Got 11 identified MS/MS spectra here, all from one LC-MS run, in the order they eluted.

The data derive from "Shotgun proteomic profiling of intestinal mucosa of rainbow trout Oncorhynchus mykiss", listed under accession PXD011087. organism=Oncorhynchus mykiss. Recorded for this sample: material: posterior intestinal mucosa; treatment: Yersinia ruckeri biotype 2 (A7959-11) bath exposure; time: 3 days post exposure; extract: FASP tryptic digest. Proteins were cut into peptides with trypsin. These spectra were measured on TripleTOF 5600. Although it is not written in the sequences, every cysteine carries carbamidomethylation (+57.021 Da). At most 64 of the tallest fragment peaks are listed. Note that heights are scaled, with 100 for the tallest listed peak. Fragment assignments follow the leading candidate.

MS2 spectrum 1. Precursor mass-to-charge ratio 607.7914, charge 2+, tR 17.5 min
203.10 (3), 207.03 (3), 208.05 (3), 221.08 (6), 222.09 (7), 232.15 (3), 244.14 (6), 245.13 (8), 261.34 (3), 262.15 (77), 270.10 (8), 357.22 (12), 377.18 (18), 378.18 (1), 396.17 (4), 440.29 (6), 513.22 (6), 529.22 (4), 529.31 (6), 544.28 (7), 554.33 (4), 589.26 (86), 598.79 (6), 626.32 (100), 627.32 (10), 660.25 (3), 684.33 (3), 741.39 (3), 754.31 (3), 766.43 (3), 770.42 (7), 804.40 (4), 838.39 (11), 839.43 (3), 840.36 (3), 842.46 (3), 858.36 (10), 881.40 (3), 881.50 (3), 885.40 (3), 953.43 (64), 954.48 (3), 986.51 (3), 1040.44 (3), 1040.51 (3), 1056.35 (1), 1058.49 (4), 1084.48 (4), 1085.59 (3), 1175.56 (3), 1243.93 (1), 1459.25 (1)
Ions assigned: y2-H2O (244.14), y2-NH3 (245.13), y2 (262.15), b3 (357.22), y3 (377.18), y5 (589.26), prec-H2O²⁺ (598.79), b6 (626.32), b8 (838.39), y8-H2O (840.36), y8 (858.36), b9 (953.43), y10-NH3 (1084.48)
Leading candidate: ISRPGDPDDSR
P(correct): 90%
Formula: C48H79N17O20
Error: -0.4 ppm
Backbone bonds with an ion: 4 of 10
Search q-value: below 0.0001
Neutral mass: 1213.568 Da

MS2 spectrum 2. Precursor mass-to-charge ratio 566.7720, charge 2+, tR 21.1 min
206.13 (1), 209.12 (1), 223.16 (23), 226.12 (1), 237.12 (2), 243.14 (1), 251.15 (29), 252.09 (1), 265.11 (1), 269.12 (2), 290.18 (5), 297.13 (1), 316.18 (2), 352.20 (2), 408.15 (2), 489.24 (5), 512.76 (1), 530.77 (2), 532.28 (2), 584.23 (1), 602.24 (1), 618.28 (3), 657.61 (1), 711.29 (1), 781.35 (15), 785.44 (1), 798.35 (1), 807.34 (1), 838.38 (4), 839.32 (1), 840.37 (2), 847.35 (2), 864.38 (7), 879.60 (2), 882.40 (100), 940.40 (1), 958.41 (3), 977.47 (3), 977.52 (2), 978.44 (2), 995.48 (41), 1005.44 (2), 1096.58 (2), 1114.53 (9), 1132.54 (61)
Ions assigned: a2 (223.16), b2 (251.15), b3 (352.20), y4 (489.24), y5 (618.28), y6 (781.35), y7-H2O (864.38), y7 (882.40), b8-H2O (940.40), b8 (958.41), y8-H2O (977.47), y8-NH3 (978.44), y8 (995.48), prec (1132.54)
Leading candidate: HLTYENAER
P(correct): 99%
Formula: C48H73N15O17
Error: -1.3 ppm
Backbone bonds with an ion: 6 of 8
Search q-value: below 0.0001
Neutral mass: 1131.529 Da

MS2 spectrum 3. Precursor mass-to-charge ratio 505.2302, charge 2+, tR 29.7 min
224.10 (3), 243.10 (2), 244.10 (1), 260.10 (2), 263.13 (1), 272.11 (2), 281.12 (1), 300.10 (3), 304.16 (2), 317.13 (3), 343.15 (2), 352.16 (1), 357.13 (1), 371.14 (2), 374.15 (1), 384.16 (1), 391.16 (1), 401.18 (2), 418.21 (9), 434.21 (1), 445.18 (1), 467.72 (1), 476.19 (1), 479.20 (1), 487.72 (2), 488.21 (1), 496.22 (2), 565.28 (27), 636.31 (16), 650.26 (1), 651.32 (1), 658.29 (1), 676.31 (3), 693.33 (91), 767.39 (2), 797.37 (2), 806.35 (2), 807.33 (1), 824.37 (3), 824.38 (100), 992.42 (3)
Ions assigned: b3-NH3 (300.10), y2 (304.16), b3 (317.13), b4-NH3 (357.13), b4 (374.15), internal-FNE (391.16), y3-NH3 (401.18), y3 (418.21), b5 (445.18), y8-H2O²⁺ (467.72), prec-H2O²⁺ (496.22), y4 (565.28), y5 (636.31), y6-NH3 (676.31), y6 (693.33), y7-H2O (806.35), y7-NH3 (807.33), y7 (824.37)
Leading candidate: GQMGAFNER
P(correct): 99%
Formula: C41H64N14O14S
Error: +1.1 ppm
Backbone bonds with an ion: 6 of 8
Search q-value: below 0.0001
Neutral mass: 1008.446 Da

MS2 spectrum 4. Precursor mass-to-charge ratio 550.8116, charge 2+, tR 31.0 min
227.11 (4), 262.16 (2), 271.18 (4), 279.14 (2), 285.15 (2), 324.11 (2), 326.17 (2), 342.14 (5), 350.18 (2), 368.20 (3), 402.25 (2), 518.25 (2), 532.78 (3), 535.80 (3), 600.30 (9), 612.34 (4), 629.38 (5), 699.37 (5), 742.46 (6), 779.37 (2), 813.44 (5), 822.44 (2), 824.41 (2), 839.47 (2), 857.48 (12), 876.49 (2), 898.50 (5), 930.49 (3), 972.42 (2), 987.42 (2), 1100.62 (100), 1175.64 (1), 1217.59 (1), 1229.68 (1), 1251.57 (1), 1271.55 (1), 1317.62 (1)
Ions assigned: b2-NH3 (227.11), y2-NH3 (271.18), b3-NH3 (342.14), y3 (402.25), b5 (600.30), y5-NH3 (612.34), y5 (629.38), b6 (699.37), y6 (742.46), y7-H2O (839.47), y7 (857.48), prec (1100.62)
Leading candidate: SRDIQVNLR
P(correct): 99%
Formula: C45H81N17O15
Error: -1.1 ppm
Backbone bonds with an ion: 5 of 8
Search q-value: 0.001
Neutral mass: 1099.609 Da

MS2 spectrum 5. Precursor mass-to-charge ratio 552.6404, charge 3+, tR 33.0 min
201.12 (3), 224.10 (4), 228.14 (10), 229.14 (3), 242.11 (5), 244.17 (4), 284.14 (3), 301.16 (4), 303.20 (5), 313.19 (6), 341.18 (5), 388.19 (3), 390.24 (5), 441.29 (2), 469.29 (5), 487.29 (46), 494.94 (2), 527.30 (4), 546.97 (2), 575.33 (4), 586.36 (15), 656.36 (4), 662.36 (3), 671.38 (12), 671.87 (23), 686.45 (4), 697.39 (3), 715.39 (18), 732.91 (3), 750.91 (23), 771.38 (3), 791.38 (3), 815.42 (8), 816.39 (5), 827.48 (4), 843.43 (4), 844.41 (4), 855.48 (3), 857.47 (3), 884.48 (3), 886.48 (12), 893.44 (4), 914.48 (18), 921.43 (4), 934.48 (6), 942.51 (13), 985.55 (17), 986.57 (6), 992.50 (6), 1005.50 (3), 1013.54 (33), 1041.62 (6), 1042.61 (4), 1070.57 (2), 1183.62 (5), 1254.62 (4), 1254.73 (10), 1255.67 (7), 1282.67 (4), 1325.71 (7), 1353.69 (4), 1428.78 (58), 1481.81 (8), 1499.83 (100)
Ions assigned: internal-PSG-H2O (224.10), b3 (228.14), internal-PSG (242.11), y3 (303.20), internal-VPSG (341.18), internal-SSGR (388.19), y4 (390.24), y5 (487.29), prec-NH3³⁺ (546.97), y6 (586.36), y14-H2O²⁺ (662.36), y14²⁺ (671.38), b12 (1070.57), y13 (1254.73), a15 (1325.71), b15 (1353.69), y15 (1428.78), y16-H2O (1481.81), y16 (1499.83)
Leading candidate: GVASSGRPTASVVPSGVK
P(correct): 90%
Formula: C70H122N22O24
Error: -0.5 ppm
Backbone bonds with an ion: 8 of 17
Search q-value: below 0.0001
Neutral mass: 1654.899 Da

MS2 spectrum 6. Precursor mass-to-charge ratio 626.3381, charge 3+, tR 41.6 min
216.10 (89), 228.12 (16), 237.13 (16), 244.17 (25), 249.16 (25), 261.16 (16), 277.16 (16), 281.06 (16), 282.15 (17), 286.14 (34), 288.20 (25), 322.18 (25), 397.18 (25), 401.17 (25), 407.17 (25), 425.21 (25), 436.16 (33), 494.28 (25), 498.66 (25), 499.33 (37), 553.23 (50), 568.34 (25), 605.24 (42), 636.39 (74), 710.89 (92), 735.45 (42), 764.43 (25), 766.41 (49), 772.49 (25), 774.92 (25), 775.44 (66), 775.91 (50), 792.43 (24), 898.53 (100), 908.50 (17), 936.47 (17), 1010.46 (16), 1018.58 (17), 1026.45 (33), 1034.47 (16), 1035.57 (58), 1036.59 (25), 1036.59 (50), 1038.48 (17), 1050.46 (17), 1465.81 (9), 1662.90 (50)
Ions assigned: b2 (216.10), y2 (244.17), y4 (499.33), y5 (636.39), y13-NH3²⁺ (766.41), y13²⁺ (774.92), y7 (898.53), y8-NH3 (1018.58), y8 (1035.57)
Leading candidate: TNIEGIDVHYVHVRPK
P(correct): 90%
Formula: C84H133N25O24
Error: -1.6 ppm
Backbone bonds with an ion: 7 of 15
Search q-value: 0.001
Neutral mass: 1875.992 Da

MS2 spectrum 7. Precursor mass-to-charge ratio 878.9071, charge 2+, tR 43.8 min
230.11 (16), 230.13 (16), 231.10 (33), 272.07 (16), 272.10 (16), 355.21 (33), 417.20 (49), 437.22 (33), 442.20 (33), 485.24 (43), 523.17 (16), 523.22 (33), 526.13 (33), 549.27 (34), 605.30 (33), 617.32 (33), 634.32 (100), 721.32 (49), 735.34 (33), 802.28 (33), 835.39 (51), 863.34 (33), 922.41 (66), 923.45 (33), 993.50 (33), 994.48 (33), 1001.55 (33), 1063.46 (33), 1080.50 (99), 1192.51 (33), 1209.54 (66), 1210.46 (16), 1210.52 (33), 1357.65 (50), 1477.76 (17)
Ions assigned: y6 (634.32), b8 (835.39), b9 (922.41), y11-NH3 (1063.46), y11 (1080.50), y12-NH3 (1192.51), y12 (1209.54)
Leading candidate: VATEFESASNSPGFDAK
P(correct): 90%
Formula: C76H113N19O29
Error: +2.6 ppm
Backbone bonds with an ion: 5 of 16
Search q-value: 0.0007
Neutral mass: 1755.800 Da

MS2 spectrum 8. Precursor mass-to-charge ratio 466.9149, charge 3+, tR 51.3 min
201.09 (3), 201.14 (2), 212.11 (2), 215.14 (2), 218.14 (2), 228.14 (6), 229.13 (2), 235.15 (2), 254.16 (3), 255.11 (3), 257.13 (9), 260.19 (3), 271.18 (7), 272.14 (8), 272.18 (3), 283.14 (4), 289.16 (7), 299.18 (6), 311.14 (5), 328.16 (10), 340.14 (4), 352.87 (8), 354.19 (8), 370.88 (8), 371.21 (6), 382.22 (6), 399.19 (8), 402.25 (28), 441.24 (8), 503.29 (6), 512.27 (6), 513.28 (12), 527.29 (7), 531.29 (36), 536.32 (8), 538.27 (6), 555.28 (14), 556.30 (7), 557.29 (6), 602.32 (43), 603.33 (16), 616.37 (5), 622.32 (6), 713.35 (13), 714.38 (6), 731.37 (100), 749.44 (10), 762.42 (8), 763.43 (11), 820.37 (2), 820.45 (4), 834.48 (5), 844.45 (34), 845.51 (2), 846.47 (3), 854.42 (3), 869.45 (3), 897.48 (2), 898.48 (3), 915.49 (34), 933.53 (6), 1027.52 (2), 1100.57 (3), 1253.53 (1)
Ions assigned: b3 (228.14), internal-AGQ (257.13), y2-NH3 (272.14), y2 (289.16), internal-AAGQ (328.16), y3 (402.25), y4-H2O (513.28), y4 (531.29), b7-NH3 (538.27), y5 (602.32), y6-H2O (713.35), y6 (731.37), y7 (844.45), y8-H2O (897.48), y8-NH3 (898.48), y8 (915.49), y10 (1100.57)
Leading candidate: GVAAGQALEAELNR
P(correct): 99%
Formula: C58H99N19O21
Error: -2.4 ppm
Backbone bonds with an ion: 9 of 13
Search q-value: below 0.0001
Neutral mass: 1397.723 Da

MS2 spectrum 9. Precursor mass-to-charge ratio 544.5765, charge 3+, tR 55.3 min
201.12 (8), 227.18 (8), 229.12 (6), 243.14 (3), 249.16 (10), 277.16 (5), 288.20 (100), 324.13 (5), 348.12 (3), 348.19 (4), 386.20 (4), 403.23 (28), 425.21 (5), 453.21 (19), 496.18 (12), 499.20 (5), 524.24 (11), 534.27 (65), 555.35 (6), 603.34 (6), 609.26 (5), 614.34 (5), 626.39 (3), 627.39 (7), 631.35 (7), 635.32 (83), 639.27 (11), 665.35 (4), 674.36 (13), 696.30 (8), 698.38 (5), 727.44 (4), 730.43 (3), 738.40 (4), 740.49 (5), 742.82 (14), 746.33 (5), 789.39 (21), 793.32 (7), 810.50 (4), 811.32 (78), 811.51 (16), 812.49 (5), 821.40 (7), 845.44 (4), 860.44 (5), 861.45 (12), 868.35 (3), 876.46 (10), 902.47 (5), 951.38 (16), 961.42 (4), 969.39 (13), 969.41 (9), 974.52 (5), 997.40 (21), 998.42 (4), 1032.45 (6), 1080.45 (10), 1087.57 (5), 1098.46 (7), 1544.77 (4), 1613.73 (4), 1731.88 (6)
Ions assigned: internal-SL (201.12), y2 (288.20), internal-HAD (324.13), y3-NH3 (386.20), y3 (403.23), b4 (453.21), b9²⁺ (499.20), b5 (524.24), y4 (534.27), y5 (635.32), b6 (639.27), b7 (696.30), b8-H2O (793.32), b8 (811.32), y6 (821.40), a9 (969.41), b9 (997.40), b10-H2O (1080.45), b10 (1098.46)
Leading candidate: DSLHADGDWTMDIR
P(correct): 99%
Formula: C68H102N20O25S
Error: +1.9 ppm
Backbone bonds with an ion: 9 of 13
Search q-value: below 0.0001
From protein: Profilin (LOC110529807, A0A060Y6S3)
Neutral mass: 1630.708 Da

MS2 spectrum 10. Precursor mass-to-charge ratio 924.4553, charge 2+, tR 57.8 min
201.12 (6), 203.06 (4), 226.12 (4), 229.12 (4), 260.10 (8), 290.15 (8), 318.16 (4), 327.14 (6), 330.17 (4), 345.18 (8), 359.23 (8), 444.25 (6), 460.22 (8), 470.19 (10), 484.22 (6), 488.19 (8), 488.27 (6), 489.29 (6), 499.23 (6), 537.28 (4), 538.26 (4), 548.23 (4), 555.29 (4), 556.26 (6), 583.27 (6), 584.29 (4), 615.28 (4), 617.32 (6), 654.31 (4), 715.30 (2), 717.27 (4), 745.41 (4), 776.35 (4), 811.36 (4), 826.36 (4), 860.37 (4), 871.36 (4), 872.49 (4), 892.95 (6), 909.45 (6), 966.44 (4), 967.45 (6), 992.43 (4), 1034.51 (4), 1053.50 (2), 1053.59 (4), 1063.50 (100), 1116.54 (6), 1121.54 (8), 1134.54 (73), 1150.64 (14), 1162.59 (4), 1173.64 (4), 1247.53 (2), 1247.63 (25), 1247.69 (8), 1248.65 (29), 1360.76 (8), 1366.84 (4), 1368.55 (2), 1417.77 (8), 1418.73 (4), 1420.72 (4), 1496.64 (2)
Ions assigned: internal-APG (226.12), b2 (229.12), b5-H2O (470.19), b6-H2O (583.27), y5 (617.32), y7 (909.45), y8 (966.44), y9 (1063.50), y10-H2O (1116.54), y10 (1134.54), y11 (1247.63)
Leading candidate: EVSDGIIAPGYEEEALR
P(correct): 90%
Formula: C80H126N20O30
Error: +0.6 ppm
Backbone bonds with an ion: 7 of 16
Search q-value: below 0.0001
Neutral mass: 1846.896 Da

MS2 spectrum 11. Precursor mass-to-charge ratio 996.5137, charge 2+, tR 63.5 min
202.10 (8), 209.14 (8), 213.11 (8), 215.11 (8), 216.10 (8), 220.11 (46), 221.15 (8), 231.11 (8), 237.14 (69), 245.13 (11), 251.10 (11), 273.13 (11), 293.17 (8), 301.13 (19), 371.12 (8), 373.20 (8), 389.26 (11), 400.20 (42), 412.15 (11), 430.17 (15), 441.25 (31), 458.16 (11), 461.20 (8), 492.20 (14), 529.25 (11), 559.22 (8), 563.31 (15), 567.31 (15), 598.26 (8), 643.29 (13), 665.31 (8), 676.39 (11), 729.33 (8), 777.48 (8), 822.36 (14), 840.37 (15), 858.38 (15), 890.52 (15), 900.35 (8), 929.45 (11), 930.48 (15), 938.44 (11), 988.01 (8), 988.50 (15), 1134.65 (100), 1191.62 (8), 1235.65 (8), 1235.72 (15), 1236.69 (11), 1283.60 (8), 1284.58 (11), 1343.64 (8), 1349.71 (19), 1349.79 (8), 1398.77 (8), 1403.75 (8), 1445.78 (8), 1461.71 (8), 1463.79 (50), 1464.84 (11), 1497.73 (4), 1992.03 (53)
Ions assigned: a2 (209.14), internal-NT (216.10), b2 (237.14), internal-PF (245.13), internal-HY (301.13), y3 (389.26), b3 (400.20), b4 (529.25), y5 (563.31), b5 (643.29), y6 (676.39), b7-H2O (840.37), b7 (858.38), y8 (890.52), prec-NH3²⁺ (988.01), y10 (1134.65), y11 (1235.72), y13-H2O (1445.78), y13 (1463.79), prec (1992.03)
Leading candidate: VHYENNTPFLTISSITR
P(correct): 99%
Formula: C89H138N24O28
Error: +0.8 ppm
Backbone bonds with an ion: 10 of 16
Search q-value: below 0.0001
Neutral mass: 1991.013 Da